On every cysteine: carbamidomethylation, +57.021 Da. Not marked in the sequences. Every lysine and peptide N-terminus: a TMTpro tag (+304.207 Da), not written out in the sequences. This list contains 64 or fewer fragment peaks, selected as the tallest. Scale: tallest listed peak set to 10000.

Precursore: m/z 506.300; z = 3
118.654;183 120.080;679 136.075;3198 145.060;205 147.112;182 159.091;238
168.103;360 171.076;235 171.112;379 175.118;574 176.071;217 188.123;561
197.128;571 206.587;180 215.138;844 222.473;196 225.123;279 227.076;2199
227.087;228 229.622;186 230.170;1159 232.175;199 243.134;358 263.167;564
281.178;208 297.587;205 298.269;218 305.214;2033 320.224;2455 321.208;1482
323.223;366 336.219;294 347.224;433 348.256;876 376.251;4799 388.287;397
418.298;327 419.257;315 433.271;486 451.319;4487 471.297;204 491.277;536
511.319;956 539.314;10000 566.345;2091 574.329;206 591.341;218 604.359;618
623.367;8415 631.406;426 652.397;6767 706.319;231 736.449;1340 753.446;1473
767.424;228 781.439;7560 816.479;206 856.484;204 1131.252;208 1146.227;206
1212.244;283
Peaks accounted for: imm Y (136.075) | internal IG (171.112) | internal IE-CO (215.138) | internal IE-H2O (225.123) | internal IE (243.134) | whole tag (305.214) | a1 (348.256) | b1 (376.251) | y1 (451.319) | a2 (511.319) | b2 (539.314) | y2 (566.345) | y3 (623.367) | b3 (652.397) | y4 (736.449) | a4 (753.446) | b4 (781.439)
Sequence: AYIEIGDK
Chance of being right: 99%
Modified residues: only the fixed ones
Elemental formula: C57[13C]14H115N11[15N]4O20
Theoretical neutral mass: 1515.8794 Da
Bonds covered: 7 of 7
Residues whose order the peaks leave open: none

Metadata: Proteins were subjected to digestion with trypsin. Recorded on Orbitrap Exploris 480. Fragment peaks have been charge-reduced to 1+ wherever their charge could be determined.